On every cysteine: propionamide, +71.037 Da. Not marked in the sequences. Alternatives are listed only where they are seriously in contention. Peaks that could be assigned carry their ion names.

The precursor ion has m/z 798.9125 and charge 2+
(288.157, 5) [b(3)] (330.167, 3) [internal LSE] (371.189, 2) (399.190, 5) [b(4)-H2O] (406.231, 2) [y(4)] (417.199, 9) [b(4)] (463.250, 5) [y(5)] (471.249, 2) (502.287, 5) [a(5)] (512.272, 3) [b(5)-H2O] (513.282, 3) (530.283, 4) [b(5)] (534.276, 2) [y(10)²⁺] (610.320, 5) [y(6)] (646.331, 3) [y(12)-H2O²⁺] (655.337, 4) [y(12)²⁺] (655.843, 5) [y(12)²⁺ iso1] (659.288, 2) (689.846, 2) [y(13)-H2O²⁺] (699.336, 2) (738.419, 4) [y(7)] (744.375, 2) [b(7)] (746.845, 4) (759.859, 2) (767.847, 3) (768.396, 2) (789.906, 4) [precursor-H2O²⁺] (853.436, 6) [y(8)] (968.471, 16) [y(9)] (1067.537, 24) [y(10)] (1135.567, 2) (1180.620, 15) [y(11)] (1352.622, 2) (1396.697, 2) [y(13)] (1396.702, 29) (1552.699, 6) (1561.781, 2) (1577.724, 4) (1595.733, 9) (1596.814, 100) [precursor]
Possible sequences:
* SLSELVDDKFGTGTK - 99%
Mods: none; Formula: C69H113N17O26; Monoisotopic mass: 1595.8043 Da; Intensity explained: 76%; Bonds covered: 10 of 14; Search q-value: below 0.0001; Protein match: PH and SEC7 domain-containing protein 2 (PSD2, Q9BQI7); Protein positions: 476-490; Protein's organism: Homo sapiens; Precursor neutral mass: 1595.810 Da

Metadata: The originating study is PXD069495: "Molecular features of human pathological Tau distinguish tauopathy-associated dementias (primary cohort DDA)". Species: Homo sapiens. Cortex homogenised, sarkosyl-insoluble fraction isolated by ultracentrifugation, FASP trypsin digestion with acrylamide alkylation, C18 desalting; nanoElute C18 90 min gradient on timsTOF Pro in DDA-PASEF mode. Proteins were digested with trypsin. Mass spectrometer: timsTOF Pro.